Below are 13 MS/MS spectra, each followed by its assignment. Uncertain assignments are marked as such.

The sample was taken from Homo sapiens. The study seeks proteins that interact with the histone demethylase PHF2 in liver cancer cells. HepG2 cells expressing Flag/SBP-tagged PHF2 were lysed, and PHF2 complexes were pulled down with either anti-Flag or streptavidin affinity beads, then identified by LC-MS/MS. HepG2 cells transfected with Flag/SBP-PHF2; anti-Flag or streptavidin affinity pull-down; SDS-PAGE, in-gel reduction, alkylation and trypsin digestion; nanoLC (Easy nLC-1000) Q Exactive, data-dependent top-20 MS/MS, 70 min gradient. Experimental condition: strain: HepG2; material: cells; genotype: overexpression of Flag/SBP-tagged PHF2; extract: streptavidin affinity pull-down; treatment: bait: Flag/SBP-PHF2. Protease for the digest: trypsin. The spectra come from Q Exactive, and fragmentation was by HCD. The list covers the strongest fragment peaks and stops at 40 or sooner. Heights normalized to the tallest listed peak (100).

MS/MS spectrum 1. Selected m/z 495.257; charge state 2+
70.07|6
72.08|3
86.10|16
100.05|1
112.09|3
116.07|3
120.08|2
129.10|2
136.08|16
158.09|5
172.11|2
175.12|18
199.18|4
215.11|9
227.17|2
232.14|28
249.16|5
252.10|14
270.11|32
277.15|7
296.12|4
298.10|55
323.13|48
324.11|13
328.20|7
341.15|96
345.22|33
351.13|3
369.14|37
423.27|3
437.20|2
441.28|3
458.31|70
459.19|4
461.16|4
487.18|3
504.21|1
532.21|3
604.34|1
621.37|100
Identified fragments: y1 +R = 175.12, y2 +G = 232.14, y3 +I = 345.22, y4 +L = 458.31, y5 +Y = 621.37, b3 +AD[Dehydrated]E = 298.10, b4 +A = 369.14, b5 +Y = 532.21, y1-NH3 = 158.09, y2-NH3 = 215.11, y3-NH3 = 328.20, y4-NH3 = 441.28, y5-NH3 = 604.34, b4-H2O = 351.13, a3 = 270.11, a4 = 341.15, int. LI-CO = 199.18, int. LI = 227.17, int. YL-CO = 249.16, int. YL = 277.15, immonium L/I = 86.10, immonium R-NH3 = 112.09, immonium Y = 136.08
Shortlist:
  AD[Dehydrated]EAYLIGR | 0.80
  ADE[Dehydrated]AYLIGR | 0.10
Same sequence; the site is what is uncertain.
Measured neutral mass: 988.499 Da

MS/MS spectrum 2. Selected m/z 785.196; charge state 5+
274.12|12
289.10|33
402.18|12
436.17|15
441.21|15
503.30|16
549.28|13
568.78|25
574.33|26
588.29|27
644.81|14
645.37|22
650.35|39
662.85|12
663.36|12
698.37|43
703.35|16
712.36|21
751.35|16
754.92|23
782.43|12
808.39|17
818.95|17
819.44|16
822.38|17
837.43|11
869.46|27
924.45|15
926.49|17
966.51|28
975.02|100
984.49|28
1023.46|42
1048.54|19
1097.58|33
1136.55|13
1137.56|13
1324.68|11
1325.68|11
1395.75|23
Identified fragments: y4 = 503.30, y5 +A = 574.33, y6 +A = 645.37, y7 +H = 782.43, y8 +S = 869.46, y9 +D = 984.49, y10 +L = 1097.58, y12++ +NI = 662.85, y13 +A = 1395.75, y13++ = 698.37, y14++ +I = 754.92, y15++ +Q = 818.95, y17++ +SQ = 926.49, y18++ +P = 975.02, y18+++ = 650.35, y19++ +F = 1048.54, y26+++ = 966.51, b5 = 588.29, b6 +Y = 751.35, b7 +A = 822.38, b9 +SN = 1023.46, b10 +I = 1136.55, b10++ = 568.78, b13-H2O++ = 703.35, int. LC[Carbamidomethyl] = 274.12, int. C[Carbamidomethyl]Q = 289.10, int. LC[Carbamidomethyl]Q = 402.18, int. C[Carbamidomethyl]QF = 436.17, int. PSQQ = 441.21, y12++ 13C = 663.36, b10 13C = 1137.56
Shortlist:
  KEMAQYASNITSVLC[Carbamidomethyl]QFPSQQIANILDSHAATLNR at M+2 | 0.95
Calculated mass: 3918.9357 Da | Bond coverage: 19 of 34 | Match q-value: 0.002 | Measured neutral mass: 3920.944 Da (M+2 peak)

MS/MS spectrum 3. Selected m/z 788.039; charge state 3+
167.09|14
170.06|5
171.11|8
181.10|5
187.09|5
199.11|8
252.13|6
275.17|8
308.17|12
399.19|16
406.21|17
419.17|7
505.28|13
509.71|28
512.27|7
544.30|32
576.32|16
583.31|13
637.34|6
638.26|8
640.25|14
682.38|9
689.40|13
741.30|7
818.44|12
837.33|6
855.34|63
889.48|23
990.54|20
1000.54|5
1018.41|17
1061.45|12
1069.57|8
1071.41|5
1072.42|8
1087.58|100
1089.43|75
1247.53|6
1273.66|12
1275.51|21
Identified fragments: y3 +GAK = 275.17, y4 +M = 406.21, y5 +V = 505.28, y6 +A = 576.32, y7 +I = 689.40, y8 +E = 818.44, y9 +A = 889.48, y11 +PT = 1087.58, y11++ = 544.30, y12 +W = 1273.66, y12++ = 637.34, b2 +H[Carbamidomethyl]L = 308.17, b5 +C[Carbamidomethyl]GD = 640.25, b6 +T = 741.30, b7 +N = 855.34, b8 +Y = 1018.41, b8++ = 509.71, b10 +AW = 1275.51, b10++ = 638.26, y11-H2O = 1069.57, b7-H2O = 837.33, b7-H2O++ = 419.17, b9-NH3 = 1072.42, a1 = 167.09, a10 = 1247.53, int. AV = 171.11, int. PT-H2O = 181.10, int. PT = 199.11, int. PTAE = 399.19, int. PTAEI = 512.27, int. PTAEIA = 583.31
Shortlist:
  H[Carbamidomethyl]LC[Carbamidomethyl]GDTNYAWPTAEIAVMGAK | 0.50
  [Carbamidomethyl]-HLC[Carbamidomethyl]GDTNYAWPTAEIAVMGAK | 0.20
Same sequence; the site is what is uncertain.
Measured neutral mass: 2361.095 Da

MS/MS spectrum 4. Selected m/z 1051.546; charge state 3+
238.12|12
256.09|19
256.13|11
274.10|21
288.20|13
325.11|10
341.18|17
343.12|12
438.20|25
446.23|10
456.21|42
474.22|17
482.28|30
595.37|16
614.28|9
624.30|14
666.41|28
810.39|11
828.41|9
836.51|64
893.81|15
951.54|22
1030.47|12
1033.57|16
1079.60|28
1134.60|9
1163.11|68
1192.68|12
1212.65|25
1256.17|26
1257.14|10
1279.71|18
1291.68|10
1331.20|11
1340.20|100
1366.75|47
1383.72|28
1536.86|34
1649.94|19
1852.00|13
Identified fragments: y2 +IR = 288.20, y3 +H[Carbamidomethyl] = 482.28, y4 +L = 595.37, y5 +A = 666.41, y7 +GL = 836.51, y8 +D = 951.54, y9 +Q = 1079.60, y10 +L = 1192.68, y11 +S = 1279.71, y12 +S = 1366.75, y14 +GI = 1536.86, y15 +L = 1649.94, y17 +SD = 1852.00, y19++ +TL = 1033.57, y21++ +SD = 1134.60, y22++ +G = 1163.11, y23++ +V = 1212.65, y24++ +S = 1256.17, y25++ +A = 1291.68, y26++ +P = 1340.20, y27++ +S = 1383.72, b3 +EGS = 274.10, b5 +LS = 474.22, b9 = 828.41, y26-H2O++ = 1331.20, b3-H2O = 256.09, b5-H2O = 456.21, b7-H2O = 624.30, b9-H2O = 810.39, a5 = 446.23, int. SPA-H2O = 238.12, int. SPA = 256.13
Shortlist:
  EGSLSPASVGSDTLSDLGISSLQDGLALH[Carbamidomethyl]IR | 0.90
Calculated mass: 3151.5997 Da | Bond coverage: 22 of 30 | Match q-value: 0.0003 | Measured neutral mass: 3151.616 Da

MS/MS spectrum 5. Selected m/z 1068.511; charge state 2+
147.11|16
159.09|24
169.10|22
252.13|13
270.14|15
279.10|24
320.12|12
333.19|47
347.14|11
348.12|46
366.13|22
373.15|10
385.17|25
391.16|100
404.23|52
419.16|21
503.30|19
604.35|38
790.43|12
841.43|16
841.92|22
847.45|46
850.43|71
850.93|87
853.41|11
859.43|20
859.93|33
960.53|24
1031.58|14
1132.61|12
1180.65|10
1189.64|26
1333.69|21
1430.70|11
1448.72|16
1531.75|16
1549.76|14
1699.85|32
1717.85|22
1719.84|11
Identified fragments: y1 +K = 147.11, y2 +W = 333.19, y3 +A = 404.23, y4 +V = 503.30, y5 +T = 604.35, y6 +W = 790.43, y7 +G = 847.45, y8 +L = 960.53, y9 +A = 1031.58, y10 +T = 1132.61, y11 +G = 1189.64, y13 +GS = 1333.69, y14 +D[Dehydrated] = 1430.70, y15 +T = 1531.75, y17 +PA = 1699.85, y17++ = 850.43, b2 +YD = 279.10, b3 +S = 366.13, y17-H2O++ = 841.43, y17-NH3++ = 841.92, b3-H2O = 348.12, b4-H2O = 419.16, int. AP = 169.10, int. PAT-H2O = 252.13, int. PAT = 270.14, immonium W = 159.09, y17++ 13C = 850.93
Shortlist:
  YDSAPATD[Dehydrated]GSGTALGWTVAWK | 0.60
  YDSAPAT[Dehydrated]DGSGTALGWTVAWK | 0.25
Same sequence; the site is what is uncertain.
Measured neutral mass: 2135.007 Da

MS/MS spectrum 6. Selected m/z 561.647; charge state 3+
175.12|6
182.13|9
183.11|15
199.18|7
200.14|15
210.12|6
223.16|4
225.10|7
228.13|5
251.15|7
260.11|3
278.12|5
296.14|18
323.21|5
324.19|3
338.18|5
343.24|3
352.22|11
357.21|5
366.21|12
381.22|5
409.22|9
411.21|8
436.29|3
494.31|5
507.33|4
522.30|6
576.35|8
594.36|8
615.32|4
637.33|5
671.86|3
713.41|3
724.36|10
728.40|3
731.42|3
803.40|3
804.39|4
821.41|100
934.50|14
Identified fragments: y1 +R = 175.12, y4 +YE[Carbamidomethyl]L = 637.33, y5 +S = 724.36, y6 +P = 821.41, y6++ = 411.21, y7 +L = 934.50, y10++ +ASH = 615.32, y11++ +I = 671.86, y12++ +L = 728.40, b2 +QV = 228.13, y6-H2O = 803.40, y6-NH3 = 804.39, b2-H2O = 210.12, b3-H2O = 323.21, b3-NH3 = 324.19, b4-H2O = 436.29, b5-H2O = 507.33, b6-H2O = 594.36, b7-H2O = 731.42, b7-H2O++ = 366.21, a2 = 200.14, int. HL-CO = 223.16, int. SH = 225.10, int. HL = 251.15, int. ASH-H2O = 278.12, int. ASH = 296.14, int. SHL = 338.18, int. IASH = 409.22
Shortlist:
  QVLIASHLPSYE[Carbamidomethyl]LR | 0.70
Measured neutral mass: 1681.919 Da

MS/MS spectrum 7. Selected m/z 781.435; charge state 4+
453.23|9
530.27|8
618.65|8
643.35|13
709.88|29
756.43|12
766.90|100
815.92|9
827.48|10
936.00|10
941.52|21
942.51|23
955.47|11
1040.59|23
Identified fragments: y5 = 530.27, y6 +I = 643.35, y7 +I = 756.43, y8 +A = 827.48, y9 +N = 941.52, y10 +V = 1040.59, b7++ = 453.23, b12++ = 709.88, b13++ +N = 766.90, b16++ +PLQ = 936.00
Shortlist:
  HAFEIIH[Carbamidomethyl]LLTGENPLQVLVNAIINSGPR | 0.10
  H[Carbamidomethyl]AFEIIHLLTGENPLQVLVNAIINSGPR | 0.10
  HAFE[Carbamidomethyl]IIHLLTGENPLQVLVNAIINSGPR | 0.05
Same sequence; the site is what is uncertain.
Measured neutral mass: 3121.711 Da

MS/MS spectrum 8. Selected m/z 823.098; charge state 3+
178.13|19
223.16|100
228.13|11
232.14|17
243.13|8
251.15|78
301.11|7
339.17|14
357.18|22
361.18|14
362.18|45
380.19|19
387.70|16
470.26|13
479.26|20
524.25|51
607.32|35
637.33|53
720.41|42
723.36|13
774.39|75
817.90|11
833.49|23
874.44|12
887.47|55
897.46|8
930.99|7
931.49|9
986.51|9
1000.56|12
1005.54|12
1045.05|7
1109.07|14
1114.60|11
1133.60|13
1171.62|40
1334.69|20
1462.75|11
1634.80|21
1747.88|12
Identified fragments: y2 +E[Carbamidomethyl]R = 361.18, y3 +Y = 524.25, y4 +L = 637.33, y5 +H = 774.39, y5++ = 387.70, y6 +L = 887.47, y7 +I = 1000.56, y8 +N = 1114.60, y9 +G = 1171.62, y10 +Y = 1334.69, y11 +Q = 1462.75, y13 +GD = 1634.80, y13++ = 817.90, y14 +L = 1747.88, y14++ = 874.44, y15++ +I = 930.99, y18++ +EVQ = 1109.07, b2 +HI = 251.15, b3 +E = 380.19, b4 +V = 479.26, b5 +Q = 607.32, b6 +I = 720.41, b7 +L = 833.49, b9 +GD = 1005.54, b10 +Q = 1133.60, y11-NH3++ = 723.36, y16-NH3++ = 986.51, b3-H2O = 362.18, b18-H2O++ = 1045.05, a2 = 223.16, int. VQ = 228.13, int. IE = 243.13, int. GDQ = 301.11, int. EVQ-H2O = 339.17, int. EVQ = 357.18, int. IEVQ = 470.26, y15++ 13C = 931.49
Shortlist:
  HIEVQILGDQYGNILHLYE[Carbamidomethyl]R | 0.30
Measured neutral mass: 2466.272 Da

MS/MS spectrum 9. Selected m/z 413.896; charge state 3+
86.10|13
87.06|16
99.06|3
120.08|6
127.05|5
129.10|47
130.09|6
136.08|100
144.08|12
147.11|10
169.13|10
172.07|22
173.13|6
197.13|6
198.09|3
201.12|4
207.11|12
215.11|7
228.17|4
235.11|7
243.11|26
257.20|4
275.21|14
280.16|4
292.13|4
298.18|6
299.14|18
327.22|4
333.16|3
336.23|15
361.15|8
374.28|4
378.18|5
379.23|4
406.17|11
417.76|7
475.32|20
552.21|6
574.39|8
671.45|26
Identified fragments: y1 +K = 147.11, y2 +K = 275.21, y3 +V = 374.28, y4 +T = 475.32, y5 +V = 574.39, y6 +P = 671.45, y6++ = 336.23, y7++ +Y = 417.76, b2 +[Carbamidomethyl]-GG = 172.07, b3 +A = 243.11, b4 +Y = 406.17, y1-H2O = 129.10, y1-NH3 = 130.09, y2-H2O = 257.20, y6-H2O++ = 327.22, a1 = 87.06, a2 = 144.08, a3 = 215.11, a4 = 378.18, int. PV-CO = 169.13, int. VT-CO = 173.13, int. PV = 197.13, int. VT = 201.12, int. AY-CO = 207.11, int. VK = 228.17, int. AY = 235.11, int. PVT-H2O = 280.16, int. GAY = 292.13, int. PVT = 298.18, immonium Y = 136.08
Shortlist:
  [Carbamidomethyl]-GGAYYPVTVKK | 0.70
Measured neutral mass: 1238.666 Da

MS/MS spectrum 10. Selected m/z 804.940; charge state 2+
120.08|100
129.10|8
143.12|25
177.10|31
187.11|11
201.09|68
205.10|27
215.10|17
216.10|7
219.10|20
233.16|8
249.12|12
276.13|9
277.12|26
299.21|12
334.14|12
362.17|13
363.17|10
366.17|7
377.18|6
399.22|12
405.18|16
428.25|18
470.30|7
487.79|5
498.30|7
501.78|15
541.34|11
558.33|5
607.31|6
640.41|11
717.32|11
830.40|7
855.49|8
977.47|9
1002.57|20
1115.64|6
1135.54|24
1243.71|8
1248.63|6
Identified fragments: y2 +EA = 219.10, y3 +F = 366.17, y6 +LAG = 607.31, b2 +[Carbamidomethyl]-LK = 299.21, b3 +E = 428.25, b4 +I = 541.34, b5 +V = 640.41, b7 +TN = 855.49, b8 +F = 1002.57, b8++ = 501.78, b9 +L = 1115.64, b9++ = 558.33, b11 +AG = 1243.71, y2-H2O = 201.09, y4-H2O = 405.18, a1 = 143.12, int. GF-CO = 177.10, int. GF = 205.10, int. TN = 216.10, int. FE-CO = 249.12, int. AGF = 276.13, int. FE = 277.12, int. GFE = 334.14, int. TNF = 363.17, immonium F = 120.08
Shortlist:
  [Carbamidomethyl]-LKEIVTNFLAGFEA | 0.40
  LK[Carbamidomethyl]EIVTNFLAGFEA | 0.30
Same sequence; the site is what is uncertain.
Measured neutral mass: 1607.865 Da

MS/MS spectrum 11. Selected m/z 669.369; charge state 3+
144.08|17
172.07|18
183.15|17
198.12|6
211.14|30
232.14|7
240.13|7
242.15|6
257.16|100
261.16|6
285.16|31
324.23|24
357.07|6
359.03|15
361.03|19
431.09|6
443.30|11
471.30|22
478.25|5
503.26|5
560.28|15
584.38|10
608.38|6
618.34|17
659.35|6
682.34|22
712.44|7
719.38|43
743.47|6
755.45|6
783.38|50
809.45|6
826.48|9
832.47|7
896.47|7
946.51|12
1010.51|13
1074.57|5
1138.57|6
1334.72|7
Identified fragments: y2 +GR = 232.14, y4 +M[Oxidation]V = 478.25, y6 +GF = 682.34, y7 +T = 783.38, y8 +I = 896.47, y9 +N = 1010.51, y10 +Q = 1138.57, b1 +[Carbamidomethyl]-N = 172.07, b2 +I = 285.16, b5 +PLL = 608.38, b6 +F = 755.45, y6-CH4SO = 618.34, y7-CH4SO = 719.38, y8-CH4SO = 832.47, y9-CH4SO = 946.51, y10-CH4SO = 1074.57, a1 = 144.08, a2 = 257.16, int. IP-CO = 183.15, int. IP = 211.14, int. LQ = 242.15, int. LF = 261.16, int. IPL = 324.23, int. PLLF = 471.30, int. FLQN = 503.26, int. PLLFLQ = 712.44
Shortlist:
  [Carbamidomethyl]-NIPLLFLQNITGFM[Oxidation]VGR | 0.75
Measured neutral mass: 2005.085 Da

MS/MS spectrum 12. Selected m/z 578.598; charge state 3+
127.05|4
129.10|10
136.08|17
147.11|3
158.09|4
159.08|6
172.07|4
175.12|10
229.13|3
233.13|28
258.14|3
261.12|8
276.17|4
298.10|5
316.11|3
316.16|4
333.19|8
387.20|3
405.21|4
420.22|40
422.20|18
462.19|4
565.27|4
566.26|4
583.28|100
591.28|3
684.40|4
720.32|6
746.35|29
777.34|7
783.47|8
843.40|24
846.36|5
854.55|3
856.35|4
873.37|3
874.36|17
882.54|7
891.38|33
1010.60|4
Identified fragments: y1 +R = 175.12, y3 +SA = 333.19, y4 +S = 420.22, y5 +Y = 583.28, y6 +Y = 746.35, y7 +P = 843.40, y7++ = 422.20, b2 +KF = 276.17, b3 +E = 405.21, b4 +E[Carbamidomethyl] = 591.28, b5 +E = 720.32, b6 +G = 777.34, b7 +N = 891.38, y1-NH3 = 158.09, y2-NH3 = 229.13, y3-NH3 = 316.16, y5-H2O = 565.27, y5-NH3 = 566.26, b3-H2O = 387.20, b7-H2O = 873.37, b7-NH3 = 874.36, int. SA = 159.08, int. GN = 172.07, int. PY-CO = 233.13, int. PY = 261.12, int. EE[Carbamidomethyl]-H2O = 298.10, int. EE[Carbamidomethyl] = 316.11, immonium Y = 136.08
Shortlist:
  KFEE[Carbamidomethyl]EGNPYYSSAR | 0.70
  KFEEE[Carbamidomethyl]GNPYYSSAR | 0.05
Same sequence; the site is what is uncertain.
Measured neutral mass: 1732.772 Da

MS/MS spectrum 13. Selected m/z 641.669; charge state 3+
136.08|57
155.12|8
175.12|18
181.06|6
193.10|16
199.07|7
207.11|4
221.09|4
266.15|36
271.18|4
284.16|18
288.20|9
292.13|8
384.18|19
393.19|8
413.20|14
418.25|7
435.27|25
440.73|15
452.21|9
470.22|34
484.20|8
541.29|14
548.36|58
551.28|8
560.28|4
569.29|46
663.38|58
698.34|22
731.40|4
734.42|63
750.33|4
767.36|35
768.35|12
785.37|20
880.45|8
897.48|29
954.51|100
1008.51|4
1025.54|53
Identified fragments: y1 +R = 175.12, y2 +L = 288.20, y3 +F = 435.27, y4 +I = 548.36, y5 +D = 663.38, y6 +A = 734.42, y7 +Y = 897.48, y8 +G = 954.51, y9 +A = 1025.54, b2 +[Acetyl]-IQ = 284.16, b3 +E = 413.20, b4 +G = 470.22, b5 +V = 569.29, b6 +E = 698.34, b7 +S = 785.37, y2-NH3 = 271.18, y3-NH3 = 418.25, b2-H2O = 266.15, b4-H2O = 452.21, b5-H2O = 551.28, b7-H2O = 767.36, b10-H2O = 1008.51, int. GY-CO = 193.10, int. GY = 221.09, int. AGY = 292.13, immonium Y = 136.08
Shortlist:
  [Acetyl]-IQEGVESLAGYADIFLR | 0.90
Calculated mass: 1921.9785 Da | Bond coverage: 15 of 16 | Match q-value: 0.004 | Measured neutral mass: 1921.985 Da